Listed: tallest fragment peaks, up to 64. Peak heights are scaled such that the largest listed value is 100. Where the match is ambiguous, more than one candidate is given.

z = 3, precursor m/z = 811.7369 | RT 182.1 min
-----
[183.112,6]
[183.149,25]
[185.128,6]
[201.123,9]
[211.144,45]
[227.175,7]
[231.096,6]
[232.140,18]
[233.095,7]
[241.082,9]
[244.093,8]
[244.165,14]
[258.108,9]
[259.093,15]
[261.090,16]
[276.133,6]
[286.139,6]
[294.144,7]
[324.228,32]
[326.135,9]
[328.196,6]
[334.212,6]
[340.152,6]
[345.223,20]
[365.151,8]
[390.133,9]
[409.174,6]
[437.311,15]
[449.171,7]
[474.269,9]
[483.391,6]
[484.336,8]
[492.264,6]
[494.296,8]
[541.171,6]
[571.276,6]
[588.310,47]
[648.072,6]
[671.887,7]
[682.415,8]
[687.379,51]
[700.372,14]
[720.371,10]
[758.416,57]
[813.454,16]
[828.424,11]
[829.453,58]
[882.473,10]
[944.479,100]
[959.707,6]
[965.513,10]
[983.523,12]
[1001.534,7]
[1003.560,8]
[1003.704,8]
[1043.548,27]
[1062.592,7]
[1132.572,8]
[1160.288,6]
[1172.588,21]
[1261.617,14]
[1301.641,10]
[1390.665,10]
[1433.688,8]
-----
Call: PLIISTGMSTMEEVDAAVNELGR
P(correct): 99%
Lower-ranked matches: none in contention
Chemical formula: C102H173N27O37S2
Precursor error: -1.6 ppm
Matched intensity: 78%
Bonds covered: 17 of 22
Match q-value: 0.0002
Taxon: Chlorobaculum tepidum
Measured neutral mass: 2432.189 Da
Residues whose order the peaks leave open: P1-L2, S5-G7, S9-T10, G22-R23
Annotation: 944.479 (y9), 829.453 (y8), 758.416 (y7), 687.379 (y6), 588.310 (y5), 211.144 (b2), 324.228 (b3), 1043.548 (y10), 183.149 (a2), 1172.588 (y11), 345.223 (y3), 232.140 (y2), 261.090 (int. ME), 813.454 (b8), 259.093 (int. EE), 437.311 (b4), 1261.617 (b12), 983.523 (b10-H2O), 1301.641 (y12), 882.473 (b9-H2O), 1390.665 (b13), 390.133 (int. MEE), 201.123 (int. IS), 258.108 (int. DAA), 241.082 (int. EE-H2O), 474.269 (y4), 1132.572 (b11), 682.415 (b7), 244.093 (int. NE), 1001.534 (b10), 233.095 (int. TM), 449.171 (int. STME), 227.175 (int. LI), 328.196 (y3-NH3), 286.139 (int. VDA), 231.096 (int. EE-CO), 183.112 (int. IS-H2O)

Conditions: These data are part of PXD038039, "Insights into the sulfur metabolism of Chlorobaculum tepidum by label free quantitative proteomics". The sample was taken from Chlorobaculum tepidum TLS. Digestion of the proteins employed trypsin. The spectra were recorded with HCD fragmentation.